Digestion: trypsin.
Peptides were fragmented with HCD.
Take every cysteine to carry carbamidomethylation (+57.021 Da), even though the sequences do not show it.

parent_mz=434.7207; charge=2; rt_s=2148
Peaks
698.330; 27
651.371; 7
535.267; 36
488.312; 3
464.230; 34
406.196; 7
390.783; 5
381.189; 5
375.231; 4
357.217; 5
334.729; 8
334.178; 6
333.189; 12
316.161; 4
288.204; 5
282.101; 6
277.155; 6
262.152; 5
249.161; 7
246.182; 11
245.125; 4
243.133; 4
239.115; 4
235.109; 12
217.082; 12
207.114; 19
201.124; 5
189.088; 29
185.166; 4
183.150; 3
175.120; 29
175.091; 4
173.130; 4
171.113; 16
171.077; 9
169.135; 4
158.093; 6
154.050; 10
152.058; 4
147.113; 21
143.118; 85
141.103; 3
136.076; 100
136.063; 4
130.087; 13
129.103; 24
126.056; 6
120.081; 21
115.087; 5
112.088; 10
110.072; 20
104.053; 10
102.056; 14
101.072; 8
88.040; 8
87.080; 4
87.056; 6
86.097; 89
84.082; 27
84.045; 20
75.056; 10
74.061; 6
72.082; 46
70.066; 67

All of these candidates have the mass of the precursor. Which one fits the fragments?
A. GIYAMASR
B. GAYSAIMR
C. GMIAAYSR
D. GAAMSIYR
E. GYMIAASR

Best fit: A
Matched b and y ion counts: 8 for A, 1 for B, 2 for C, 1 for D and 3 for E.

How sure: 0.99
Fragment annotation:
175.120: y1
262.152: y2
333.189: y3
464.230: y4
535.267: y5
698.330: y6
171.113: b2
334.178: b3
158.093: y1-NH3
245.125: y2-NH3
143.118: a2
207.114: internal YA-CO
235.109: internal YA
249.161: internal IY-CO
277.155: internal IY
86.097: Imm-L/I
104.053: Imm-M
112.088: Imm-R-NH3
136.076: Imm-Y